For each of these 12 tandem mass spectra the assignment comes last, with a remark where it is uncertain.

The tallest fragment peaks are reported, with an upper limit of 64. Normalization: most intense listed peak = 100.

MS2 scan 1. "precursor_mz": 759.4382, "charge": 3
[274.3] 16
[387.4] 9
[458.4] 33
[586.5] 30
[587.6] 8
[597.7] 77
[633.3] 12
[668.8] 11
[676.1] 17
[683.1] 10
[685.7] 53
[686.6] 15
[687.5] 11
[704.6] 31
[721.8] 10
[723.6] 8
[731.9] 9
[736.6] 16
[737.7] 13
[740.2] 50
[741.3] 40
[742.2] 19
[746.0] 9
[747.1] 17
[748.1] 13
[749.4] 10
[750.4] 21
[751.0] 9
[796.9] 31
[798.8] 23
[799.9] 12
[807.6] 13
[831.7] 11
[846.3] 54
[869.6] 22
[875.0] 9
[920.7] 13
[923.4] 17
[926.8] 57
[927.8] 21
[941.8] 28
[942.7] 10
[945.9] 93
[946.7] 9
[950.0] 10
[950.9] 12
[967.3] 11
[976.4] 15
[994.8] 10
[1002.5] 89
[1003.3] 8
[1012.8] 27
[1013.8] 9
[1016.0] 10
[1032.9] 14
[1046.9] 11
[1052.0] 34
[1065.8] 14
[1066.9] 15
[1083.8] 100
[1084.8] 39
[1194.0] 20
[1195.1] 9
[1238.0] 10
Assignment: VLITNDDGIAAPGLGALVQALVR, 99%
Mods: none
Precursor error: +1.2 ppm
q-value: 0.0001
Order not fixed by the main ion series: V1-L2, T4-I9, P12-G13
Identified fragments: 1083.8: b11; 945.9: b20^2; 1002.5: b21^2; 597.7: y12^2; 926.8: y9; 846.3: b18^2; 685.7: y6; 740.2: b16^2; 1084.8: b11 iso1; 1052.0: b22^2; 458.4: y4; 796.9: b17^2; 704.6: b15^2; 586.5: y5; 941.8: b9; 1012.8: b10; 798.8: y7; 869.6: y8; 927.8: y9 iso1; 1194.0: y12; 676.1: b14^2; 274.3: y2; 686.6: y6 iso1; 976.4: y20^2; 1032.9: y21^2; 1065.8: b11-H2O; 633.3: y13^2; 799.9: y7 iso1; 668.8: y14^2; 1238.0: b13; 942.7: b9 iso1; 1013.8: b10 iso1; 387.4: y3; 1195.1: y12 iso1; 587.6: y5 iso1

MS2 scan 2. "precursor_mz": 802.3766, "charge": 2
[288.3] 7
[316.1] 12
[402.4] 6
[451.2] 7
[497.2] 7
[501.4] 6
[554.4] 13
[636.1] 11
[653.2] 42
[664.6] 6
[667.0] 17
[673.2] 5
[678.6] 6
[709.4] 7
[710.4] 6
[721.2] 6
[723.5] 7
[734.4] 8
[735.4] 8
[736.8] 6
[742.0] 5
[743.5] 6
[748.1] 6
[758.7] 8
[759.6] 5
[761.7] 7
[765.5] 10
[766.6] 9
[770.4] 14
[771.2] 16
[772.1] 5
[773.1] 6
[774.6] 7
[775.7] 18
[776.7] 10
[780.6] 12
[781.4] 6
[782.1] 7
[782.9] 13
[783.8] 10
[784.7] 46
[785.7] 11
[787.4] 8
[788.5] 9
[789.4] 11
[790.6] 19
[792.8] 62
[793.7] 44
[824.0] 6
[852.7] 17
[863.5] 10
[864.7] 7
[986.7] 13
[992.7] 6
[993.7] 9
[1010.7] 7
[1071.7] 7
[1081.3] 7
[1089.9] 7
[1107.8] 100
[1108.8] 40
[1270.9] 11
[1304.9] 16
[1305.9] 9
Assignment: EGM(+15.99)YPGTSTYVNLR, 99%
Mods: oxidation on M3
Precursor error: +2.4 ppm
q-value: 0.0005
Order not fixed by the main ion series: E1-M3, G6-T7, L13-R14
Identified fragments: 1107.8: y10; 1108.8: y10 iso1; 852.7: y7; 554.4: y10^2; 316.1: b3-H2O; 1270.9: y11; 636.1: y11^2; 765.5: y6; 993.7: y9-NH3; 734.4: b7-H2O; 1010.7: y9; 288.3: y2; 1089.9: y10-H2O; 501.4: y4; 664.6: y5; 992.7: y9-H2O; 402.4: y3

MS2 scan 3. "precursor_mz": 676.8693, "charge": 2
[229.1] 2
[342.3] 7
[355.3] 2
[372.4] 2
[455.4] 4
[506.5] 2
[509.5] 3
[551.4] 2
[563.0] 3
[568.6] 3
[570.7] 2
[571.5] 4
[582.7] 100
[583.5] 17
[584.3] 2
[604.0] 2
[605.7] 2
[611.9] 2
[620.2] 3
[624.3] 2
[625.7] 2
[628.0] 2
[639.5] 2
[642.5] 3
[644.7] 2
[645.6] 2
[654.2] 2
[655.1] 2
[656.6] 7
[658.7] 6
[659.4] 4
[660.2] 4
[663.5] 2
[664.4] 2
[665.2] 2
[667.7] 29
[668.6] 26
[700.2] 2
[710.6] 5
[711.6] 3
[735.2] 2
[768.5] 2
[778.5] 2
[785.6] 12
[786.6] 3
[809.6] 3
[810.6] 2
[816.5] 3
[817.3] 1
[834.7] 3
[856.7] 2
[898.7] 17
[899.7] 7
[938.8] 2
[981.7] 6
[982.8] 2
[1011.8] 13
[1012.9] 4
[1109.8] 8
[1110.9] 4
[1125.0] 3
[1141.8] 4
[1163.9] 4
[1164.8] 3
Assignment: NNLLIEFHQPK, 99%
Mods: none
Precursor error: -0.6 ppm
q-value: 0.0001
Order not fixed by the main ion series: P10-K11
Identified fragments: 667.7: parent-H2O^2; 898.7: y7; 1011.8: y8; 785.6: y6; 1109.8: b9; 342.3: b3; 656.6: y5; 899.7: y7 iso1; 981.7: b8; 1012.9: y8 iso1; 455.4: b4; 1110.9: b9 iso1; 786.6: y6 iso1; 563.0: y9^2; 1125.0: y9; 509.5: y4; 620.2: y10^2; 568.6: b5; 982.8: b8 iso1; 372.4: y3

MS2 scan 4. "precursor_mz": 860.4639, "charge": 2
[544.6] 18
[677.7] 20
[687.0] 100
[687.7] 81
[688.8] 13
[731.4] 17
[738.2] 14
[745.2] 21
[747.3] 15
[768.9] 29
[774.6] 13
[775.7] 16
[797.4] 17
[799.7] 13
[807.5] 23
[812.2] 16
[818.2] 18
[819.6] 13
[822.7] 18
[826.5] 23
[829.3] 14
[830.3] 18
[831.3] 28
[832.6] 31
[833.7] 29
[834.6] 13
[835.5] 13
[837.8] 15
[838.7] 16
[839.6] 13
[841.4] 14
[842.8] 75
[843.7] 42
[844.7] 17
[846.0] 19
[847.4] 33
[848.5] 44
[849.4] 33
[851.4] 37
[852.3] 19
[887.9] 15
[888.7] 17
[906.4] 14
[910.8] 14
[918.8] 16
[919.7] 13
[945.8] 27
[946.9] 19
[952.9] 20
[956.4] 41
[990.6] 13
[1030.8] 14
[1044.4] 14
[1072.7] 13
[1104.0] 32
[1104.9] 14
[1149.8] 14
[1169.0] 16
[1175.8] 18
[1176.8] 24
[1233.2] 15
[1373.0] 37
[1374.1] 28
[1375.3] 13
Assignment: (+42.01)-AAYPGTTAITTELIQK, 80%
Identified fragments: 687.0: y13^2; 851.4: parent-H2O^2; 1373.0: y13; 832.6: y7; 768.9: y14^2; 1374.1: y13 iso1; 945.8: y8; 946.9: y8 iso1; 888.7: b9; 775.7: b8; 1072.7: b11-H2O

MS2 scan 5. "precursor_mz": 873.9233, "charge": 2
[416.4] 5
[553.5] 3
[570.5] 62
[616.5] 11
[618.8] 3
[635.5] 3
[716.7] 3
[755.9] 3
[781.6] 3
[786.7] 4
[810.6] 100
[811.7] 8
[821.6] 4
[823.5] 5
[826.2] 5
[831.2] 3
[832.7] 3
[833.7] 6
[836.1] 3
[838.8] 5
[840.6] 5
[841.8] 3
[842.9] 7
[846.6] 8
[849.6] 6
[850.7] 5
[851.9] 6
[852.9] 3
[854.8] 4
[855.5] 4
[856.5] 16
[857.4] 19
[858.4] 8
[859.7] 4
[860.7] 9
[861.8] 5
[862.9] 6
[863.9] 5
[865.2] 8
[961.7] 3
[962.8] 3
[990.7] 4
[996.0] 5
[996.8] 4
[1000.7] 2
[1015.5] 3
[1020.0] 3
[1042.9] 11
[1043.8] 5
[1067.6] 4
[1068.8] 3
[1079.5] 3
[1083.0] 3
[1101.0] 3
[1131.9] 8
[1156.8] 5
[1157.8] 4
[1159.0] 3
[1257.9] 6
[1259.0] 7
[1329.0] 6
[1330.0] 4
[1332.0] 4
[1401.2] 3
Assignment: M(+15.99)AEAATNGGAAAVAETPAK, 90%
Mods: oxidation on M1
Precursor error: +3.8 ppm
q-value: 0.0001
Order not fixed by the main ion series: M1-A4, G8-A10, A12-V13, A14-E15, T16-K19
Identified fragments: 857.4: y9; 1042.9: y12; 616.5: y6; 858.4: y9 iso1; 1131.9: b13; 1329.0: y15; 1257.9: y14; 1043.8: y12 iso1; 840.6: y9-NH3; 1156.8: y13; 416.4: y4; 1157.8: y13 iso1; 786.7: y8; 1332.0: b15; 1330.0: y15 iso1; 961.7: b11

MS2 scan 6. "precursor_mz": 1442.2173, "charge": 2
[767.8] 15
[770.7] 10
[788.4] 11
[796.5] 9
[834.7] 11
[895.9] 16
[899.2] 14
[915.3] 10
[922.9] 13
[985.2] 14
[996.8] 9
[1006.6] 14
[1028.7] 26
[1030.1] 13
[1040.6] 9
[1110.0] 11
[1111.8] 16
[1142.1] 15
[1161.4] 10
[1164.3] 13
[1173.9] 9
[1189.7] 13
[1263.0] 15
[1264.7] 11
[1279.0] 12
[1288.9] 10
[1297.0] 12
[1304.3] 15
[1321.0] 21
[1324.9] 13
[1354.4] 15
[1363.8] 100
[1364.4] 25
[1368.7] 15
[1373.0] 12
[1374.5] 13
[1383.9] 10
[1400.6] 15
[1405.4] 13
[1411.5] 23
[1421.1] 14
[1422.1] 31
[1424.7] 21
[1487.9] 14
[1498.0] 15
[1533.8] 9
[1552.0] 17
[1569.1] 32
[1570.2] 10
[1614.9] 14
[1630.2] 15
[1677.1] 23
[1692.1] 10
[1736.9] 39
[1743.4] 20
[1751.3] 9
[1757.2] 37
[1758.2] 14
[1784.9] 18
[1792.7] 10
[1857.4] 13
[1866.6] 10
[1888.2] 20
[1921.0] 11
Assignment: SAPGSSDLVLAESTANEILYDYILEGR, 90%
Mods: none
Precursor error: +0.5 ppm
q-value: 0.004
Order not fixed by the main ion series: S1-E12, S13-T14, Y20-R27
Identified fragments: 1757.2: y15; 1569.1: y13; 1028.7: y8; 1552.0: y13-NH3; 1630.2: b17; 1498.0: y12; 1142.1: y9 or y20^2; 1758.2: y15 iso1; 1570.2: y13 iso1; 1383.9: y11; 796.5: b9-H2O

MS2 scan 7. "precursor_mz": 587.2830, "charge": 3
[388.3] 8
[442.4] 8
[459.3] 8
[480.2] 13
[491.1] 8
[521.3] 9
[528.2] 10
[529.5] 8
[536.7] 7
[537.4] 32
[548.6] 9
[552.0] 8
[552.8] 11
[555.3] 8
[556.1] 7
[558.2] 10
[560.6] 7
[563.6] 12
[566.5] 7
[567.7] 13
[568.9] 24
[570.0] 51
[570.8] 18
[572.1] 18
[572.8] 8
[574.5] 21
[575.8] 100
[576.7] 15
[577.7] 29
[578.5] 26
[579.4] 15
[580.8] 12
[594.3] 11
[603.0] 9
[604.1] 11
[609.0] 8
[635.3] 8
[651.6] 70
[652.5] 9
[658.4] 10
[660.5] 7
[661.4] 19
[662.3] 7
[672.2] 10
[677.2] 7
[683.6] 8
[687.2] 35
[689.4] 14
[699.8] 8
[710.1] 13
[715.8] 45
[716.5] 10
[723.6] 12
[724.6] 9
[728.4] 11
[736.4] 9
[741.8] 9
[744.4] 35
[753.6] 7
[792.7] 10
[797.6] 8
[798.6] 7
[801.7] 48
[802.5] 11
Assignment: ASDNADINNRPATASSR, 95%
Mods: none
Precursor error: +1.5 ppm
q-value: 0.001
Order not fixed by the main ion series: A1-S2, N8-R10, P11-A12, T13-R17
Identified fragments: 651.6: y12^2; 801.7: y15^2; 687.2: y13^2; 744.4: y14^2; 537.4: y10^2; 574.5: b6 or y6-H2O; 689.4: y7; 594.3: y11^2; 521.3: y5; 459.3: b5; 388.3: b4

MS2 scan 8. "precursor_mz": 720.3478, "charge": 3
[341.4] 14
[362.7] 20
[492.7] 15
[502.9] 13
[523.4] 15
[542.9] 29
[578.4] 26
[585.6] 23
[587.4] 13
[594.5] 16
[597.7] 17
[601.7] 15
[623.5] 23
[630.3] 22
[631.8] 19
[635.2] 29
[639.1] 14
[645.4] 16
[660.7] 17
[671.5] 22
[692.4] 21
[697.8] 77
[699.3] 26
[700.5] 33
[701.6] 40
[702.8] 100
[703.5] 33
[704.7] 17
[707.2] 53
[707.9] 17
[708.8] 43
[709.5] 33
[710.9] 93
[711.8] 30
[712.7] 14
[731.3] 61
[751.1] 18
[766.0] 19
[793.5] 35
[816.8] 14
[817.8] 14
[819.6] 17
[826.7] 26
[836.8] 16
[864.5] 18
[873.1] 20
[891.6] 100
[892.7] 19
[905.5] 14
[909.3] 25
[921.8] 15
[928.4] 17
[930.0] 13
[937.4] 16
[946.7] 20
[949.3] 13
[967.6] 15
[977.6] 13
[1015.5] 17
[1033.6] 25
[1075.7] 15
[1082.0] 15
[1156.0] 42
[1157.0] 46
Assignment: SGAAQGLSEVLAALGM(+15.99)DYFDK, 90%
Mods: oxidation on M16
Precursor error: -1.7 ppm
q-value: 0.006
Order not fixed by the main ion series: S1-A4, G6-L7, S8-A12, G15-K21
Identified fragments: 891.6: y7; 1156.0: b13; 635.2: b14^2; 585.6: b7; 873.1: y16^2; 892.7: y7 iso1; 937.4: y17^2; 1075.7: y9

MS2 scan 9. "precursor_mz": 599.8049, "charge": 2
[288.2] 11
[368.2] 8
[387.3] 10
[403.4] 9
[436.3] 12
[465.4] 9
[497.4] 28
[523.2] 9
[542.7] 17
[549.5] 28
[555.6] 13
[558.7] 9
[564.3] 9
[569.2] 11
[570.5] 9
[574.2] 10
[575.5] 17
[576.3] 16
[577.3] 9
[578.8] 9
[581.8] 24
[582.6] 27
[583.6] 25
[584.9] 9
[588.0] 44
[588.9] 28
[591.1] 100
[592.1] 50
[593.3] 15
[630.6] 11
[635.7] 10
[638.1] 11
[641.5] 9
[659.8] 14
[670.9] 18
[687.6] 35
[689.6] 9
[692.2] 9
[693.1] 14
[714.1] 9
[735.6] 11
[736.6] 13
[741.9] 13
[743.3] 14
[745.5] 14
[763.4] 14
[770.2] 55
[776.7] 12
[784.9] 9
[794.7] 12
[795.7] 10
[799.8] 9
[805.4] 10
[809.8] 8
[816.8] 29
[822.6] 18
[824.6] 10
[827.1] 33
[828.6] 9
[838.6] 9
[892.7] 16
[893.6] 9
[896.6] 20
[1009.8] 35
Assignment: TGAFSWIFNR, 90%
Mods: none
Precursor error: +1.8 ppm
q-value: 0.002
Order not fixed by the main ion series: T1-F4, F8-R10
Identified fragments: 591.1: parent-H2O^2; 549.5: y4; 822.6: y6; 745.5: b7-H2O; 763.4: b7; 436.3: y3; 735.6: y5

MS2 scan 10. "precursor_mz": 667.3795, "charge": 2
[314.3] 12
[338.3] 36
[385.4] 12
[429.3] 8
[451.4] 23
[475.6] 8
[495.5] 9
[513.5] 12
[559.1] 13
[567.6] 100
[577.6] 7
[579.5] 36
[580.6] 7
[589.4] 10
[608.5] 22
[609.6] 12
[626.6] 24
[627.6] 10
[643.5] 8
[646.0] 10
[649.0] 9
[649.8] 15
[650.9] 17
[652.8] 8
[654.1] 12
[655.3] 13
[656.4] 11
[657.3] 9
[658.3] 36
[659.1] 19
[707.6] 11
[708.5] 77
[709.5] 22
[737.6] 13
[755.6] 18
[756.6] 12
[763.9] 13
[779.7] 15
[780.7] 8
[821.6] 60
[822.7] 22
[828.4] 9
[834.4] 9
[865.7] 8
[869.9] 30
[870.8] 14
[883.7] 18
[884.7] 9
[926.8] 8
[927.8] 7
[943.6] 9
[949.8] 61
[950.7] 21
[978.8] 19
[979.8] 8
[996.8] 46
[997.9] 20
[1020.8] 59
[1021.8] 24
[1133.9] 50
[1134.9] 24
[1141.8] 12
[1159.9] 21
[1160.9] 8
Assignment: TVLAQLEQIYR, 99%
Mods: none
Precursor error: +3.2 ppm
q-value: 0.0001
Order not fixed by the main ion series: T1-V2
Identified fragments: 567.6: y9^2; 708.5: y5; 949.8: y7; 821.6: y6; 1020.8: y8; 1133.9: y9; 996.8: b9; 579.5: y4; 658.3: parent-H2O^2; 338.3: y2; 626.6: b6; 1021.8: y8 iso1; 1134.9: y9 iso1; 451.4: y3; 709.5: y5 iso1; 608.5: b6-H2O; 822.7: y6 iso1; 1159.9: b10; 950.7: y7 iso1; 997.9: b9 iso1; 978.8: b9-H2O; 755.6: b7; 883.7: b8; 737.6: b7-H2O; 513.5: b5; 314.3: b3; 1141.8: b10-H2O; 385.4: b4; 627.6: b6 iso1; 495.5: b5-H2O; 884.7: b8 iso1; 865.7: b8-H2O; 1160.9: b10 iso1; 475.6: y7^2; 580.6: y4 iso1

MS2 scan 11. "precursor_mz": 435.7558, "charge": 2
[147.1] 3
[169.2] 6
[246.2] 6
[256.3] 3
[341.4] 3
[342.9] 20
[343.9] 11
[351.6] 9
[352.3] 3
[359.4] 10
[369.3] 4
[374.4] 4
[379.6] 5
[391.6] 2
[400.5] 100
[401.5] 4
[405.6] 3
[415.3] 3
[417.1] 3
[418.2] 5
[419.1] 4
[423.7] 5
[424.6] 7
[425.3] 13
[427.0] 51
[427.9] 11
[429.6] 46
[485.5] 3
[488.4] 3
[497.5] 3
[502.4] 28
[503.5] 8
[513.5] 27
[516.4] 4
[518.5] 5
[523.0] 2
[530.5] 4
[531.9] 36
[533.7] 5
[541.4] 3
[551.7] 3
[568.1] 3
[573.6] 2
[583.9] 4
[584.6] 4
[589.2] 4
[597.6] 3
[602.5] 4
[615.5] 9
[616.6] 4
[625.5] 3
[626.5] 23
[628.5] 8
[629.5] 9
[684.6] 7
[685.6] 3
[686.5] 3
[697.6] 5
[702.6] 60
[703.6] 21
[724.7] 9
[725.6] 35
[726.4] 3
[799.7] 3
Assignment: APSIQQVK, 99%
Mods: none
Precursor error: -0.0 ppm
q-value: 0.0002
Order not fixed by the main ion series: none
Identified fragments: 400.5: y7^2; 702.6: y6; 427.0: parent-H2O^2; 502.4: y4; 703.6: y6 iso1; 342.9: y6-H2O^2; 615.5: y5; 724.7: b7; 503.5: y4 iso1; 684.6: y6-H2O; 169.2: b2; 246.2: y2; 616.6: y5 iso1; 369.3: b4; 374.4: y3; 485.5: y4-NH3; 497.5: b5; 799.7: y7; 147.1: y1; 625.5: b6; 256.3: b3

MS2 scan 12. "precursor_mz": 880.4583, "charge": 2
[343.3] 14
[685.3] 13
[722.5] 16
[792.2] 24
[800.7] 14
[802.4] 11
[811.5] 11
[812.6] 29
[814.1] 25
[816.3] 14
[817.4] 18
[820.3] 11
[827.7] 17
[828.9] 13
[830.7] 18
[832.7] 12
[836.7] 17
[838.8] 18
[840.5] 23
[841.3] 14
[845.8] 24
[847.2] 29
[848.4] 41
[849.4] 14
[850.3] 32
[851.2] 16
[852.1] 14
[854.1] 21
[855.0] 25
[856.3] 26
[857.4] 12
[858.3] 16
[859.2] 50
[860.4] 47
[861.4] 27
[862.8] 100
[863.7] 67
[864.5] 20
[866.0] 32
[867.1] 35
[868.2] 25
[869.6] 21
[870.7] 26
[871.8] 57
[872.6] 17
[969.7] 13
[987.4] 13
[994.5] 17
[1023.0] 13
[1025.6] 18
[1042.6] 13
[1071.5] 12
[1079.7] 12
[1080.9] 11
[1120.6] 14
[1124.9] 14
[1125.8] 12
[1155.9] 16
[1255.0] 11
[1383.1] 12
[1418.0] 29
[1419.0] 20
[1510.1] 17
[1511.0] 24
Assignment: HLQQEGFEATYLPVK, 55%; else SPSAYLNNPVEERKR, 10%
Another sequence also explains some of the peaks.
Identified fragments (first sequence): 871.8: parent-H2O^2; 840.5: b7; 343.3: y3; 841.3: b7 iso1

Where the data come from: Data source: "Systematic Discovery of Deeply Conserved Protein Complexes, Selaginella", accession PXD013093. Organism(s): Selaginella moellendorffii. enzyme=trypsin. The experiment used Orbitrap Fusion Lumos as its mass spectrometer. Fragment m/z values are accurate only to about 0.5.